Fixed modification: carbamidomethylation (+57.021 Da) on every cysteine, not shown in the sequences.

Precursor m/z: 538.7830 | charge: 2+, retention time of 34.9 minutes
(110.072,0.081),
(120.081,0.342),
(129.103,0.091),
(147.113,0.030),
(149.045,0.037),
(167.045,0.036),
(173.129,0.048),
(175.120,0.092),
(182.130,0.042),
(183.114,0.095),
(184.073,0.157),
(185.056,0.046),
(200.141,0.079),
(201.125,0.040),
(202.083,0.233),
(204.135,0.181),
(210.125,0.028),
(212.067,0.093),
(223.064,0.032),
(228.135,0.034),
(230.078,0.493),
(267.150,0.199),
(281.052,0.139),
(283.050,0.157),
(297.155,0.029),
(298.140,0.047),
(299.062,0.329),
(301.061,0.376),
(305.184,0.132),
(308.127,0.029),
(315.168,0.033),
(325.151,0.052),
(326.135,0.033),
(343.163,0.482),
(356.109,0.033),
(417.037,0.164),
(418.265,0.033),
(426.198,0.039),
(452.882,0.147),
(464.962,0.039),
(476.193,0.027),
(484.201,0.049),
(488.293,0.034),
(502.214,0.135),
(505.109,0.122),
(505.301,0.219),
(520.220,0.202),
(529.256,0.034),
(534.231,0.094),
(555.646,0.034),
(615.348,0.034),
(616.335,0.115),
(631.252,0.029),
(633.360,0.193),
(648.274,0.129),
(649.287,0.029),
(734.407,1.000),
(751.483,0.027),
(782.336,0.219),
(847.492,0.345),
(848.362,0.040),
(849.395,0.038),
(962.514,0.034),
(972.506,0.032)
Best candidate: NDITQSLTGK - 0.99
PTMs: none; Formula: C44H77N13O18; Protein match: Macrophage scavenger receptor types I and II (MSR1, P21757); Organism: Homo sapiens; Neutral mass: 1075.551 Da; Order not fixed by the main ion series: none
Identified fragments: y1-H2O at 129.10, y1 at 147.11, SL-CO internal at 173.13, SL-H2O internal at 183.11, SL internal at 201.13, a2 at 202.08, y2 at 204.14, b2-H2O at 212.07, b2 at 230.08, y3 at 305.18, a3 at 315.17, b3-H2O at 325.15, b3-NH3 at 326.14, b3 at 343.16, y4 at 418.27, b4-H2O at 426.20, y5 at 505.30, y6-H2O at 615.35, y6-NH3 at 616.34, y6 at 633.36, y7 at 734.41, y8 at 847.49, y9 at 962.51

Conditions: Derived from Homo sapiens. The fragmentation method was HCD.